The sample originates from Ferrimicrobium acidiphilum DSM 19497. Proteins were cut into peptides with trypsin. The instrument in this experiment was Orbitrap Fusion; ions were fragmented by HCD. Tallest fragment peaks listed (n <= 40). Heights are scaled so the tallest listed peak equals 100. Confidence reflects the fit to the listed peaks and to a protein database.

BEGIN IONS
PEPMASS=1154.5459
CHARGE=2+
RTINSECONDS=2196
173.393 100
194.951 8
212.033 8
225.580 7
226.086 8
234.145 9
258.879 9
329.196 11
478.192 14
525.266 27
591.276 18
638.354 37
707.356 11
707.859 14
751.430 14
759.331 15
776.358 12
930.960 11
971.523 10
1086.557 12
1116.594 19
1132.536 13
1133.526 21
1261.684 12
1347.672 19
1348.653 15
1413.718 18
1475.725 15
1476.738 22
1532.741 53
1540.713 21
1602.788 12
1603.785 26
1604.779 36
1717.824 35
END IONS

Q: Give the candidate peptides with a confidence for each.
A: AYENLNAGGANFDGYILYQSK, 0.99

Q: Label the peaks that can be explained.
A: 234.145 is y2 | 525.266 is y4 | 638.354 is y5 | 751.430 is y6 | 971.523 is y8 | 1086.557 is y9 | 1347.672 is y11 | 1475.725 is y13 | 1532.741 is y14 | 1603.785 is y15 | 1717.824 is y16 | 478.192 is b4 | 591.276 is b5 | 776.358 is b7 | 759.331 is b7-NH3 | 1476.738 is y13 M+1 | 1604.779 is y15 M+1

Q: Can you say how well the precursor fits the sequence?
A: Using the theoretical m/z of 1154.5477, one obtains an error of -1.5 ppm.

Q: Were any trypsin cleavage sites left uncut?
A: It has none.

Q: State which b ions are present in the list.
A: b4, b5 and b7.